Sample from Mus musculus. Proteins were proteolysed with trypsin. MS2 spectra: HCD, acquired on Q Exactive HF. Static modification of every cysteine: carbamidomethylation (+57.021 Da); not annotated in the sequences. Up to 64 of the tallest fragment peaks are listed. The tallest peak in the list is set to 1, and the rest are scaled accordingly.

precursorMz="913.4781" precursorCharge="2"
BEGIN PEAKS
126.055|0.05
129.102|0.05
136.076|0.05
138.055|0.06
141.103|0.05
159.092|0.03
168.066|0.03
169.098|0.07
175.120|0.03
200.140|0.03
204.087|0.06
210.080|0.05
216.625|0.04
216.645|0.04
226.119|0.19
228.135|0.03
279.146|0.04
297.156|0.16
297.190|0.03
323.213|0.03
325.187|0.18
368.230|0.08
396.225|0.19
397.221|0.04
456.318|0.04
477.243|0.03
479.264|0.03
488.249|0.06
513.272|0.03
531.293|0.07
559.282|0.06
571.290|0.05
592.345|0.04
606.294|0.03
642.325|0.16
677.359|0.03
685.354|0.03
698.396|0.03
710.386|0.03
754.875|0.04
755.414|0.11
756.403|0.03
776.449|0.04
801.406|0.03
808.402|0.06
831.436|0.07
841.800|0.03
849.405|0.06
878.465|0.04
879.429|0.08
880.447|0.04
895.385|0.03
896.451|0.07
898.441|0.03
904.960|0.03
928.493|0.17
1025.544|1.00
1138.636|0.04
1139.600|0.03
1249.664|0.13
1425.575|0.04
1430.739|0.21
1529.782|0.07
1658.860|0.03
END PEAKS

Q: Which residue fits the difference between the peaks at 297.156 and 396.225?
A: The two peaks differ by 99.069; this matches valine (V), residue mass 99.068.

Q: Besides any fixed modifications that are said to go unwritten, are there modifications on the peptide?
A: Yes, the peptide bears formylation on T6.

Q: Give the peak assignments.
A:
- y4+, 477.243
- y5+ +E, 606.294
- y7+ +PK, 831.436
- y8+ +P, 928.493
- y9+ +P, 1025.544
- y9++, 513.272
- y10+ +I, 1138.636
- y12+ +YT(fo), 1430.739
- y13+ +V, 1529.782
- b2+ +AP, 169.098
- b3+ +Q, 297.156
- b4+ +V, 396.225
- b5+ +Y, 559.282
- b7+ +T(fo)I, 801.406
- y1-H2O+, 129.102
- y2-H2O+, 200.140
- y11-H2O+, 1249.664
- y13-H2O++, 756.403
- b3-H2O+, 279.146
- b8-H2O+, 880.447
- a2+, 141.103
- a4+, 368.230
- a5+, 531.293
- precursor-NH3++, 904.960
- internal PQ, 226.119
- internal QV, 228.135
- internal PQV, 325.187
- internal PQVY, 488.249
- internal PPPKEQ, 677.359
- Imm-Y, 136.076

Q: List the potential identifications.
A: APQVYT(fo)IPPPKEQMAK (85%)